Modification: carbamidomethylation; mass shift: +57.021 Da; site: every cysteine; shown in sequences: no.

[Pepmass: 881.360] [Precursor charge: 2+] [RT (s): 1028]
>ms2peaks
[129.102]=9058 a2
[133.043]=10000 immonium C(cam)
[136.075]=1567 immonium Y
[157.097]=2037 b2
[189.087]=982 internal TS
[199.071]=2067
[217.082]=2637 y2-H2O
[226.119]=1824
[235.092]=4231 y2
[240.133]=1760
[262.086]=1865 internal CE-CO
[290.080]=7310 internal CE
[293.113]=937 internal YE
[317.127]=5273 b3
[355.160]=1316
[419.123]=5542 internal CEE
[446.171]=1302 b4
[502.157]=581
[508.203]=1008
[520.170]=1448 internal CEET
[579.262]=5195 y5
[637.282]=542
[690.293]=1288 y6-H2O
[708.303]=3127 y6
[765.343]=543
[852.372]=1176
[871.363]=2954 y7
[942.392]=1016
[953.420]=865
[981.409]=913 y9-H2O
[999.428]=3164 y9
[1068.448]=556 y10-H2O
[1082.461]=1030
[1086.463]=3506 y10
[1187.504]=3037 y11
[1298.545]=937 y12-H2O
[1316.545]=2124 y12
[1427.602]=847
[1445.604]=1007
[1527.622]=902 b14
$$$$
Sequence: GVCEETSGAYEKTDTD - very strong
Mods: only the fixed ones; Theoretical neutral mass: 1760.7047 Da; Taxon: Homo sapiens; Neutral mass: 1760.705 Da; Order taken from the database: G1-V2, G8-A9, K12-D14, T15-D16

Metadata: The sample derives from Homo sapiens. Sample conditions: material: urine; clinical group: healthy; extract: protein fraction (ultrafiltration retentate, digested); fraction: fraction 7-9; method: LC-MS/MS, Q Exactive. How were the ions fragmented? By HCD.